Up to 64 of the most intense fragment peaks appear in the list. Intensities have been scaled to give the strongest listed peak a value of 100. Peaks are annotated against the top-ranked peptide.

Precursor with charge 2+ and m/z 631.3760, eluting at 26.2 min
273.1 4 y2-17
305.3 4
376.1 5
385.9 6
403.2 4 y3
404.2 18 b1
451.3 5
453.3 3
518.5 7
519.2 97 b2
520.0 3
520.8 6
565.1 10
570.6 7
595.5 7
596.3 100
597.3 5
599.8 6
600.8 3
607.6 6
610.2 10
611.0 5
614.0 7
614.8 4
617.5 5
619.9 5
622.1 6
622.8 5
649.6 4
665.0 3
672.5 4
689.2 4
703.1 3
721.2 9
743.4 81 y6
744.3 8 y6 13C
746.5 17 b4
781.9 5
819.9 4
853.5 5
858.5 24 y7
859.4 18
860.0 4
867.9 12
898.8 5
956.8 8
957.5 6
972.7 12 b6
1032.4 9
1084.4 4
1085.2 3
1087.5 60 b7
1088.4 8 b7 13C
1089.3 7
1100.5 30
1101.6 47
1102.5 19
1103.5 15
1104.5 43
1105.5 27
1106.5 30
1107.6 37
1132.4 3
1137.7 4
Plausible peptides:
1) [iTRAQ8plex]-VDLNILDR, probability 0.98
Mods: an iTRAQ 8-plex tag on the N-terminus | Elemental formula: C48[13C]7H96N15[15N]O17 | Precursor error: +2.4 ppm | Explained intensity: 35% | Neutral mass: 1260.737 Da | Stretches of unproven order: L3-N4

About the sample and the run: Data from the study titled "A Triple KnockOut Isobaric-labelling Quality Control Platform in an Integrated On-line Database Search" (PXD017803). In terms of species, the sample is from Saccharomyces cerevisiae. Proteins were digested with trypsin. Fragment ions were generated by CID. Fragment m/z values are accurate only to about 0.5.